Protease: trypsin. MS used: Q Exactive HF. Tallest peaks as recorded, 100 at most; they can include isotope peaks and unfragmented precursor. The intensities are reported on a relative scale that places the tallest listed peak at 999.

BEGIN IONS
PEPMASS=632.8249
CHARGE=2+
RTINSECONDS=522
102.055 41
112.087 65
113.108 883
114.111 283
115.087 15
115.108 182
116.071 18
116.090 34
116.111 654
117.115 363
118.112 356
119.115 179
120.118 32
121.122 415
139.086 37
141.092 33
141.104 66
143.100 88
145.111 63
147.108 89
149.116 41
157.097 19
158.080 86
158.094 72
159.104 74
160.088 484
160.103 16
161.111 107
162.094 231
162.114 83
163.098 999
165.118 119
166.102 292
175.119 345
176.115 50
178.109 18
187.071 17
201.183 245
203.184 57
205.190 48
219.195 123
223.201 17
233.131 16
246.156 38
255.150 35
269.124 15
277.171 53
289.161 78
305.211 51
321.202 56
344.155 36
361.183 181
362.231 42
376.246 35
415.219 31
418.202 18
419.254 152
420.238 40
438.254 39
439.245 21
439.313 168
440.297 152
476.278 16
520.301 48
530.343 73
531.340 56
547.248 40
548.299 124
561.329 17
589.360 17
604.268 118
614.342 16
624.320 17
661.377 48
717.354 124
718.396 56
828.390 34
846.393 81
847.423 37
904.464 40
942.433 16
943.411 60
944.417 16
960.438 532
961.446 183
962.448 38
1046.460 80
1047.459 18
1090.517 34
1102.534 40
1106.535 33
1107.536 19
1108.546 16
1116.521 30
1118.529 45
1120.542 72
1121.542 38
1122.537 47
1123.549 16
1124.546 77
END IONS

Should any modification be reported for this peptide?
Yes. Mods: an iTRAQ 8-plex tag on the N-terminus.

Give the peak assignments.
175.119 is y1; 361.183 is y3; 547.248 is y5; 604.268 is y6; 717.354 is y7; 846.393 is y8; 419.254 is b1; 548.299 is b2; 661.377 is b3; 718.396 is b4; 904.464 is b6; 1090.517 is b8; 158.094 is y1-NH3; 344.155 is y3-NH3; 828.390 is y8-H2O; 520.301 is a2; 624.320 is parent-NH3(2+); 102.055 is immonium E; 112.087 is immonium R-NH3; 305.211 is cleaved tag; 113.108 is tag reporter; 114.111 is tag reporter; 115.108 is tag reporter; 116.111 is tag reporter; 117.115 is tag reporter; 118.112 is tag reporter; 119.115 is tag reporter; 120.118 is tag reporter; 121.122 is tag reporter

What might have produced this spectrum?
  (itraq8)-NEIGGEGER | 0.99

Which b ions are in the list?
b1, b2, b3, b4, b6 and b8.

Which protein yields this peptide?
Signal-induced proliferation-associated 1 like 1 (A0A3Q1FJ46), residues 450 to 458; number of other genes with the same peptide: 2.

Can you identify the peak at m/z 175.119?
Peak at m/z 175.119, assigned y1: the last residue (R), charge 1+.

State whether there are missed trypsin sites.
Count: 0.